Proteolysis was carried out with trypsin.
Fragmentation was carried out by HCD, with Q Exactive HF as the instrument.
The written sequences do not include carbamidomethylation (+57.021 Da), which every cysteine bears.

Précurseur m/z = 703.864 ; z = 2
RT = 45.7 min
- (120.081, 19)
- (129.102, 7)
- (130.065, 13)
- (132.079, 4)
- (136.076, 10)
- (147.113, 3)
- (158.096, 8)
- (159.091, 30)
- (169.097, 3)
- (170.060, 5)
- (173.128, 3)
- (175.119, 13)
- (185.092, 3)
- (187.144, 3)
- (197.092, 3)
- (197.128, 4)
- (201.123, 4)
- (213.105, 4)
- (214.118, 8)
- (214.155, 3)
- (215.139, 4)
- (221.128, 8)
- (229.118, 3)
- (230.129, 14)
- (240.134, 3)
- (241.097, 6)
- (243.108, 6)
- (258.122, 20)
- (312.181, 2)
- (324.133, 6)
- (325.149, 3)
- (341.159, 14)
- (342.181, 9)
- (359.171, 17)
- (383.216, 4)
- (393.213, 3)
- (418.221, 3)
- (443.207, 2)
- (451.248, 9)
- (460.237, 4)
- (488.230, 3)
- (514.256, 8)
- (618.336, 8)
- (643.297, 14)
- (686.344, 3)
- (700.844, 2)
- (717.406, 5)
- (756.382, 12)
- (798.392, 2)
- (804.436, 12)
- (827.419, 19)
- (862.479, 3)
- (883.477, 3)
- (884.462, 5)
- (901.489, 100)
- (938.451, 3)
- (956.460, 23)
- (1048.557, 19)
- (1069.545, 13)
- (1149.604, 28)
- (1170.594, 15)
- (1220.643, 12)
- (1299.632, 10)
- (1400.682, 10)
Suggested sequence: WATFPSVSLGWR, moderate, 65%; or WATFPSISVGWR, very weak, 30%
Different peptides fit this precursor.
Matched peaks for the leading candidate: 901.489 = y8; 159.091 = imm W; 1149.604 = y10; 258.122 = b2; 1048.557 = y9; 120.081 = imm F; 359.171 = b3; 230.129 = a2; 341.159 = b3-18; 175.119 = y1; 1220.643 = y11; 804.436 = y7; 451.248 = y8^2; 618.336 = y5; 717.406 = y6; 884.462 = y8-17; 201.123 = int(SL); 883.477 = y8-18; 418.221 = y3; 488.230 = b4-18; 185.092 = int(PS); 173.128 = int(SL-28)